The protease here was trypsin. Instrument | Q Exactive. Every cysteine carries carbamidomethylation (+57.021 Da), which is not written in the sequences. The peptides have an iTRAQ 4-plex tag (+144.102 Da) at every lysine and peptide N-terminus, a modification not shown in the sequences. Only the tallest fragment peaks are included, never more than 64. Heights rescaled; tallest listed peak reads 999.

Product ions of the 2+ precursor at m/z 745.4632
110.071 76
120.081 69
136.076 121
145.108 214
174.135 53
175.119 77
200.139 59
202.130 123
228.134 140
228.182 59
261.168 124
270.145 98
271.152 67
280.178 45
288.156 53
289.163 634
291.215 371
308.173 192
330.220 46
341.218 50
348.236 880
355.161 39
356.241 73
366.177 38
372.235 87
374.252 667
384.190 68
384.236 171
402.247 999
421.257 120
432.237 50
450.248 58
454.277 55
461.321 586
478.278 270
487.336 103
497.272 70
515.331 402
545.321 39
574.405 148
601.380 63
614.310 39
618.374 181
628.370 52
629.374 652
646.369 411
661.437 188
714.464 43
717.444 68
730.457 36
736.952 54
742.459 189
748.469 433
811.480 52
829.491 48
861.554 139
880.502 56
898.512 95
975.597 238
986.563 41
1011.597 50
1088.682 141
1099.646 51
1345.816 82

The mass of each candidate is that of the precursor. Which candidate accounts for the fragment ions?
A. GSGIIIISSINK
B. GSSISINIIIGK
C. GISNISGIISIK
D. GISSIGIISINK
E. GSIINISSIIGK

GSIINISSIIGK, candidate E. Matched b and y fragment ions: 4 for A, 7 for B, 6 for C, 4 for D and 17 for E.

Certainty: near certain
Explained peaks: whole tag (145.11); a1 (174.14); internal IN-CO (200.14); b1 (202.13); internal IN (228.13); a2 (261.17); internal ISS-H2O (270.15); b2-H2O (271.15); internal ISS (288.16); b2 (289.16); y1 (291.22); internal IIN (341.22); y2 (348.24); a3 (374.25); b3-H2O (384.24); b3 (402.25); y3 (461.32); a4 (487.34); b4 (515.33); y4 (574.41); y10(2+) (601.38); b5 (629.37); y5 (661.44); a6 (714.46); y6-H2O (730.46); p-NH3(2+) (736.95); b6 (742.46); y6 (748.47); b7-H2O (811.48); b7 (829.49); y7 (861.55); b8-H2O (898.51); y8 (975.60); b9-H2O (1011.60); y9 (1088.68)